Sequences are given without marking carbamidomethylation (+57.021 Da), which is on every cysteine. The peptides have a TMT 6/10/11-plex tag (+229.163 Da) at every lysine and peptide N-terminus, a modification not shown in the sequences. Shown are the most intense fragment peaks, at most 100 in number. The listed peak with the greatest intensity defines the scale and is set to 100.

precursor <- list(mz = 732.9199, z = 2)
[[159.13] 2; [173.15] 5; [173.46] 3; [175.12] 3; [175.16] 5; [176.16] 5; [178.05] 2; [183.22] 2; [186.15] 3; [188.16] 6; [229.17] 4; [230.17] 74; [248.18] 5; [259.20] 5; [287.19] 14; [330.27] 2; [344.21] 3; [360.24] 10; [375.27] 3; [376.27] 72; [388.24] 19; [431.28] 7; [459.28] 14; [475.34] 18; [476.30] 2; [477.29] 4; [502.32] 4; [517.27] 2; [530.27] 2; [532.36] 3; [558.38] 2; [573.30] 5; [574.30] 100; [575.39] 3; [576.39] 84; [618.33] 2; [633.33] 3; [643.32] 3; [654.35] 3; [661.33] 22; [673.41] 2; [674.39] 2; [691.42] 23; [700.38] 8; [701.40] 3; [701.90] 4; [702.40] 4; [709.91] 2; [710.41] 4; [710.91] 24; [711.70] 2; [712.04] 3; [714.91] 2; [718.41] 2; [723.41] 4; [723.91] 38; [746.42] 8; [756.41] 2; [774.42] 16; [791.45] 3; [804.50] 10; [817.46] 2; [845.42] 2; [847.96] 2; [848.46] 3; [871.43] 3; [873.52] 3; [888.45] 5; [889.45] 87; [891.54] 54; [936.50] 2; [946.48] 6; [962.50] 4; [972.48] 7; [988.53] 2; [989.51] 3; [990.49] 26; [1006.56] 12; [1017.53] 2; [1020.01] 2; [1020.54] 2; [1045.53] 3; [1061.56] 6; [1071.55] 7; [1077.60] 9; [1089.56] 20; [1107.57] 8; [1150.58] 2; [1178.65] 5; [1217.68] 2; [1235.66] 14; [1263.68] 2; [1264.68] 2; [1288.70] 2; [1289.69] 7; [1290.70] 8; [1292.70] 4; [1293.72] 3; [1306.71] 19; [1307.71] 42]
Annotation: 230.17 -> tag ion, 259.20 -> a1, 287.19 -> b1, 360.24 -> a2, 376.27 -> y1, 388.24 -> b2, 431.28 -> a3, 459.28 -> b3, 475.34 -> y2, 558.38 -> y3-18, 574.30 -> b4, 576.39 -> y3, 643.32 -> b5-18, 661.33 -> b5, 673.41 -> y4-18, 674.39 -> y4-17, 691.42 -> y4, 723.91 -> precursor-18(2+), 746.42 -> a6, 756.41 -> b6-18, 774.42 -> b6, 804.50 -> y5, 871.43 -> b7-18, 873.52 -> y6-18, 889.45 -> b7, 891.54 -> y6, 962.50 -> a8, 972.48 -> b8-18, 990.49 -> b8, 1006.56 -> y7, 1061.56 -> a9, 1071.55 -> b9-18, 1077.60 -> y8, 1089.56 -> b9, 1178.65 -> y9
Top hit: GTADSLDTVK
Confidence in the match: very strong
Runners-up: none found
Formula: C57[13C]8H111N13[15N]2O22
Precursor mass error: +1.0 ppm
Backbone bonds with an ion: 9 of 9
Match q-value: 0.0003
Precursor neutral mass: 1463.825 Da

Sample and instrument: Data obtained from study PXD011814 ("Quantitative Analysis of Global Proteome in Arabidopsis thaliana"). Sample origin: Arabidopsis thaliana. Experimental condition: material: seedling. The digesting enzyme was trypsin. For these measurements the instrument was Q Exactive and fragmentation was done by HCD.